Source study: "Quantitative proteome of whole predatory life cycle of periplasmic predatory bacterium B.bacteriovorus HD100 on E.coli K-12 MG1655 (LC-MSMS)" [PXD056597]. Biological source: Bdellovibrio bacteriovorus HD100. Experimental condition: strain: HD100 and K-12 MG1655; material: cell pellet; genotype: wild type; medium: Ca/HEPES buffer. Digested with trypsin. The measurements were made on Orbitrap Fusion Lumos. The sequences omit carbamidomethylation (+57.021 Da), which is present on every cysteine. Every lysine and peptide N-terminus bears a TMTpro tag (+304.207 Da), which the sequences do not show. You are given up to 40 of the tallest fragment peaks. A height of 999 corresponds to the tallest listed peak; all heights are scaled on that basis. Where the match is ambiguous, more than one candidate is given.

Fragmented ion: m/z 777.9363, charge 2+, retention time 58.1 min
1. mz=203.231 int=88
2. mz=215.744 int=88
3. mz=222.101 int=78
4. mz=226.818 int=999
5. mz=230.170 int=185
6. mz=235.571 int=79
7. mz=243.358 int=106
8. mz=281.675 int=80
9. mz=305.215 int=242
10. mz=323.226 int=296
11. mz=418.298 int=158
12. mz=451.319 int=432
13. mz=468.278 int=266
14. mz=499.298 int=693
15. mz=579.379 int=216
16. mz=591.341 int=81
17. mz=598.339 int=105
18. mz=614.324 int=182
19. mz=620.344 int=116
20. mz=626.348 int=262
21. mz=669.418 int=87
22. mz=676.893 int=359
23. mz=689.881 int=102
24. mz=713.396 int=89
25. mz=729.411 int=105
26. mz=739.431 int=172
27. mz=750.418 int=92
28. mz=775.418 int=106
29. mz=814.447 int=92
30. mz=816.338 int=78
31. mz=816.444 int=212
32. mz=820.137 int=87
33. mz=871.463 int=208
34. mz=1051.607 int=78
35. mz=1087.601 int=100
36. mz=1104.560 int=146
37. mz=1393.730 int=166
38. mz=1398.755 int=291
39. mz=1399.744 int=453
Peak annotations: intact tag at 305.215, y1 at 451.319, b1 at 468.278, b3 at 626.348, y3 at 729.411, b4 at 739.431, y4 at 816.444, y7 at 1087.601, b7 at 1104.560
Top candidate: YSALSYDK
Confidence in the match: secure
Mass error: -0.4 ppm
Explained intensity: 25%
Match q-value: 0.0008
Source protein: EcxA zinc-binding domain-containing protein (Bd1841, Q6MM07)